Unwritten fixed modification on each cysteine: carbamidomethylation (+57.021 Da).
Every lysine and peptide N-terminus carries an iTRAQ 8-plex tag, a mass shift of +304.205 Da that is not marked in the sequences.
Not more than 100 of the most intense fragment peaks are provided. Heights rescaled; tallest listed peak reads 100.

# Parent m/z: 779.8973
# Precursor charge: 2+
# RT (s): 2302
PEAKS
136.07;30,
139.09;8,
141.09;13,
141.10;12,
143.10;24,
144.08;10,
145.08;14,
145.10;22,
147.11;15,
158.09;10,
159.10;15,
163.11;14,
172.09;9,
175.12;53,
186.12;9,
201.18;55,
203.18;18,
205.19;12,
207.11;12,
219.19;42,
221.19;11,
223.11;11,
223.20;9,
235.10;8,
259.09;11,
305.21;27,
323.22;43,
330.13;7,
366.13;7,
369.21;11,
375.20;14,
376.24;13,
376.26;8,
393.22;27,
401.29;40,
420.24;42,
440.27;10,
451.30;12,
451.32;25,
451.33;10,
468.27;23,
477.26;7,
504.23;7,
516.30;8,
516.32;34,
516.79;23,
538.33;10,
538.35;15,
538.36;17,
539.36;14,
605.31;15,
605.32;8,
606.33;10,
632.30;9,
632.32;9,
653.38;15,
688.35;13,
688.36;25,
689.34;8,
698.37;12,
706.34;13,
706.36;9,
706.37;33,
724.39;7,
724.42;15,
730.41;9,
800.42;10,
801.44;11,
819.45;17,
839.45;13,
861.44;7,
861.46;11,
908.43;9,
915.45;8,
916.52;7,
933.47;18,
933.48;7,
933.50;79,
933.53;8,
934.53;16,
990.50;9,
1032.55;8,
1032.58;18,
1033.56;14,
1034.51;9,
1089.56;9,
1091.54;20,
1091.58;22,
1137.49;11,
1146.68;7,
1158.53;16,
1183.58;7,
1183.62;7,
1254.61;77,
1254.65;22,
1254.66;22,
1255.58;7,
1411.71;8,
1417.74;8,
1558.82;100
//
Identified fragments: immonium Y at 136.07; y1+ at 175.12; y3+ at 401.29; a1+ at 440.27; b1+ at 468.27; y4+ at 516.32; b3+ at 698.37; y6+ at 730.41; y7+ at 861.44; y8+ at 990.50; y9+ at 1091.54; b7+ at 1158.53; prec+ at 1558.82
Candidates, best first:
- YTEMVDDIIR (0.99)
Elemental formula: C61[13C]7H111N16[15N]O22S; Monoisotopic mass: 1557.8015 Da; Mass error: -13.8 ppm; Matched intensity: 21%; Cleavages seen: 7 of 9; Measured neutral mass: 1557.780 Da; Stretches of unproven order: V5-D6

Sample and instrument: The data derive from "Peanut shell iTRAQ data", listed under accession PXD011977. This one is from Arachis hypogaea. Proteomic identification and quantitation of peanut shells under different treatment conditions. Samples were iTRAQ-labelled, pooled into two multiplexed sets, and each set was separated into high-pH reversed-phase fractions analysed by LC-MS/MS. Experimental condition: run type: fraction series; material: shell; extract: high-pH reversed-phase peptide fraction; itraq channels: mixed treatment conditions. Protease: trypsin. Instrument of acquisition: TripleTOF 5600.